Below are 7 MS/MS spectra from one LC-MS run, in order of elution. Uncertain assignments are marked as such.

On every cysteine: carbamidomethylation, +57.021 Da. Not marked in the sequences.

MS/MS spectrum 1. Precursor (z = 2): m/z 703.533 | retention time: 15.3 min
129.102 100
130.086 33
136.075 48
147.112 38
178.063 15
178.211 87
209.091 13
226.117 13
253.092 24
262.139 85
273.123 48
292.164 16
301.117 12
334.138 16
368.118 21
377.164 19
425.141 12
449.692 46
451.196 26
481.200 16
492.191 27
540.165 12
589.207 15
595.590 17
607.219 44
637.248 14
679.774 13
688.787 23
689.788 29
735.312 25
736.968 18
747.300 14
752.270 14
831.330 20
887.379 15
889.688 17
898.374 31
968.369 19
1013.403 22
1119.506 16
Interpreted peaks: -
Peptide candidates: no peptide assigned

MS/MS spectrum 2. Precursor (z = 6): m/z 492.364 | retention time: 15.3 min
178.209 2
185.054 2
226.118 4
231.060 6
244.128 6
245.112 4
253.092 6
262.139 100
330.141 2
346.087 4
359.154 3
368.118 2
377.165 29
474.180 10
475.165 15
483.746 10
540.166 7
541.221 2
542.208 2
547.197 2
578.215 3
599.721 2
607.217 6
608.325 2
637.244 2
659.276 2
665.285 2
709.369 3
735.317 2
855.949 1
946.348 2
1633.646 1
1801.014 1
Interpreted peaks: -
Peptide candidates: not identified

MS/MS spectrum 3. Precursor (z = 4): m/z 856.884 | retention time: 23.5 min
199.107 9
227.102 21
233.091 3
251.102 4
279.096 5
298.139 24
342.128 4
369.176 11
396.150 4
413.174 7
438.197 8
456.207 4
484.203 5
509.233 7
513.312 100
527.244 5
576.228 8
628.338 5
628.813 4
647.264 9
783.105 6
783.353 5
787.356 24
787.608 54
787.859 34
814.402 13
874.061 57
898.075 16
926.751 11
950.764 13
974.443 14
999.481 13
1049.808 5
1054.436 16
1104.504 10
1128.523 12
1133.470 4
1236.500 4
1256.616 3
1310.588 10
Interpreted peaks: -
Peptide candidates: no reliable match

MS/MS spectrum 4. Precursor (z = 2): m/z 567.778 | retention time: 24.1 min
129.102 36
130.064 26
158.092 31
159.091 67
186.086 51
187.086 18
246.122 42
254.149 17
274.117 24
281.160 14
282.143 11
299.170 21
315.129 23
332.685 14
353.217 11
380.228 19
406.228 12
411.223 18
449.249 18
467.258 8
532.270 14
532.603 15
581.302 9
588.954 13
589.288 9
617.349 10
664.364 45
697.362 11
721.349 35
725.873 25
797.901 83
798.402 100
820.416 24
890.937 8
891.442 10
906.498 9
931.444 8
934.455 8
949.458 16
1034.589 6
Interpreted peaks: -
Peptide candidates: no confident match

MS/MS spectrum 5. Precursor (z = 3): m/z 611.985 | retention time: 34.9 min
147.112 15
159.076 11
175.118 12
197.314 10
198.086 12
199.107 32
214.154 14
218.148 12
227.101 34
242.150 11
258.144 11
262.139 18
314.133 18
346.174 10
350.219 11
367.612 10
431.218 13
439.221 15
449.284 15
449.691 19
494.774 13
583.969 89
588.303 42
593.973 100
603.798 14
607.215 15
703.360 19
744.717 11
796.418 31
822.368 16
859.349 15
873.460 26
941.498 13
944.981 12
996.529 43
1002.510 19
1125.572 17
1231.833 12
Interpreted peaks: -
Peptide candidates: none found

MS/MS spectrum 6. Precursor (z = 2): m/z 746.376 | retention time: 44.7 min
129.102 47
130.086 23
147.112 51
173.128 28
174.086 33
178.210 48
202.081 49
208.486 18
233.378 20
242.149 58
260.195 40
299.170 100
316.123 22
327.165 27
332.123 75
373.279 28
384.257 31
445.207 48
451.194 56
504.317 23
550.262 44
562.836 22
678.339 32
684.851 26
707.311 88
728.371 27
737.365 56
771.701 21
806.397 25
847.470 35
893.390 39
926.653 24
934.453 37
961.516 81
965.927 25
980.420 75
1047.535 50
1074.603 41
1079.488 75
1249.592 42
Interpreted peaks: -
Peptide candidates: no peptide assigned

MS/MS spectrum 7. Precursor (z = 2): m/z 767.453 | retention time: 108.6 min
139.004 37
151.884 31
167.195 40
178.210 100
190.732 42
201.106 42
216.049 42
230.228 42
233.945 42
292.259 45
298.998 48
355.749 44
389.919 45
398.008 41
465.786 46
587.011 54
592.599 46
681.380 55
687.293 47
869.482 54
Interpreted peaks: -
Peptide candidates: unidentified

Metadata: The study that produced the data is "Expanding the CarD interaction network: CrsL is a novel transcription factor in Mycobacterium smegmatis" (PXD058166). Species: Mycolicibacterium smegmatis. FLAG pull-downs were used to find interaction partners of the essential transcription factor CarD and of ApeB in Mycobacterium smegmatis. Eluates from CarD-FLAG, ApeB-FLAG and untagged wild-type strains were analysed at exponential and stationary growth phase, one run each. Recorded for this sample: material: cells; genotype: CarD-FLAG; treatment: anhydrotetracycline induction; dose: 1 ng/mL anhydrotetracycline; time: exponential phase (6 h); medium: Middlebrook 7H9 with 0.2% glycerol and 0.05% Tween 80; extract: anti-FLAG immunoprecipitation eluate. The proteins underwent trypsin digestion. The measurements used Orbitrap Fusion Lumos as the mass spectrometer and HCD for fragmentation.